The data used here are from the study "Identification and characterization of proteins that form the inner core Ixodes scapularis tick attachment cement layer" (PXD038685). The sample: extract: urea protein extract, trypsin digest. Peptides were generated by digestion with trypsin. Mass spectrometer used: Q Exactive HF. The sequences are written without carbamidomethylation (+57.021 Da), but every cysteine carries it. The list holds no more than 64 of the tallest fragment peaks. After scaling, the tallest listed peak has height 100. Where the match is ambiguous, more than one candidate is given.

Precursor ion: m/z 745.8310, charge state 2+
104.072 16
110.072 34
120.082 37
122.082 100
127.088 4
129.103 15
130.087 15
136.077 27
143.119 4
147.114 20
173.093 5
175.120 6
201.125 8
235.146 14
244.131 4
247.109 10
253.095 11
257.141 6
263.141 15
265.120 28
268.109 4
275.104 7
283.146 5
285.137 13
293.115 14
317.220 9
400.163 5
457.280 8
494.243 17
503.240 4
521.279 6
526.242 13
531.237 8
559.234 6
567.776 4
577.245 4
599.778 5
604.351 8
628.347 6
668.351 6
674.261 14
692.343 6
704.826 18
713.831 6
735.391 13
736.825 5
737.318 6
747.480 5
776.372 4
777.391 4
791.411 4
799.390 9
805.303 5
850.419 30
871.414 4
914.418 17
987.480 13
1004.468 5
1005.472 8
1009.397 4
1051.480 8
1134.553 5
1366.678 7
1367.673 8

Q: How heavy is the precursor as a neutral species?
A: 1489.647 Da, which is the difference m/z − 1.00728 multiplied by 2.

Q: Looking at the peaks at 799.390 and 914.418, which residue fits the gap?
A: Peak-to-peak difference 115.028; matches aspartate (D), residue mass 115.027.

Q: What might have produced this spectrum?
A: EYFHDMFGM[+15.9949]GIK, very high

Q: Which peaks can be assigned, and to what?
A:
147.114 → y(1)
317.220 → y(3)
521.279 → y(5)
668.351 → y(6)
799.390 → y(7)
914.418 → y(8)
1051.480 → y(9)
526.242 → y(9)(2+)
599.778 → y(10)(2+)
293.115 → b(2)
577.245 → b(4)
129.103 → y(1)-H2O
130.087 → y(1)-NH3
457.280 → y(5)-CH4SO
604.351 → y(6)-CH4SO
735.391 → y(7)-CH4SO
850.419 → y(8)-CH4SO
987.480 → y(9)-CH4SO
494.243 → y(9)-CH4SO(2+)
1134.553 → y(10)-CH4SO
567.776 → y(10)-CH4SO(2+)
275.104 → b(2)-H2O
559.234 → b(4)-H2O
674.261 → b(5)-H2O
805.303 → b(6)-H2O
1009.397 → b(8)-H2O
265.120 → a(2)
713.831 → precursor-CH4SO(2+)
736.825 → precursor-H2O(2+)
737.318 → precursor-NH3(2+)
253.095 → int. HD
257.141 → int. FH-CO
285.137 → int. FH
400.163 → int. FHD
110.072 → imm(H)
120.082 → imm(F)
136.077 → imm(Y)